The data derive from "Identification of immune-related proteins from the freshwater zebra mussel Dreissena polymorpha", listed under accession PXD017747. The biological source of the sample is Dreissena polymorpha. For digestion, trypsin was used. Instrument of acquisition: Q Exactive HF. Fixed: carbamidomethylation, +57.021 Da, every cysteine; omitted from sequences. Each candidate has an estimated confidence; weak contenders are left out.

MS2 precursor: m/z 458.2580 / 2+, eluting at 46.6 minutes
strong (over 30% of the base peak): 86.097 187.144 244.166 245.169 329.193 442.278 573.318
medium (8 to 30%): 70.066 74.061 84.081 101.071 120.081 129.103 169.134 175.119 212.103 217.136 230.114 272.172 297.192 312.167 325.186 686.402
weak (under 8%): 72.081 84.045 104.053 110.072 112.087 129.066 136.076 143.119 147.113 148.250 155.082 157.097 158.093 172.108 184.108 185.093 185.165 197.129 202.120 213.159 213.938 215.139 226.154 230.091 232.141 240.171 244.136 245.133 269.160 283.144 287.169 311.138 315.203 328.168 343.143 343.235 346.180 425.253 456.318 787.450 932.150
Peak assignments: 175.119 -> y1 +R, 232.141 -> y2 +G, 329.193 -> y3 +P, 442.278 -> y4 +I, 573.318 -> y5 +M, 686.402 -> y6 +I, 787.450 -> y7 +T, 129.066 -> b2 +GA, 230.114 -> b3 +T, 158.093 -> y1-NH3, 312.167 -> y3-NH3, 425.253 -> y4-NH3, 212.103 -> b3-H2O, 325.186 -> b4-H2O, 101.071 -> a2, 202.120 -> a3, 155.082 -> int. PG, 187.144 -> int. TI-CO, 197.129 -> int. TI-H2O, 215.139 -> int. TI, 217.136 -> int. IM-CO, 245.133 -> int. IM, 328.168 -> int. TIM-H2O, 346.180 -> int. TIM, 70.066 -> Imm-P, 74.061 -> Imm-T, 86.097 -> Imm-L/I, 104.053 -> Imm-M, 112.087 -> Imm-R-NH3
Rank 1: GATIMIPGR
P(correct): 99%
Lower-ranked matches: -
Modifications: none
Formula: C39H70N12O11S
Calculated monoisotopic mass: 914.5008 Da
Precursor mass error: +0.7 ppm
Matched intensity: 62%
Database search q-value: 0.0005
Neutral mass: 914.501 Da
Order not shown by the fragments: G1-A2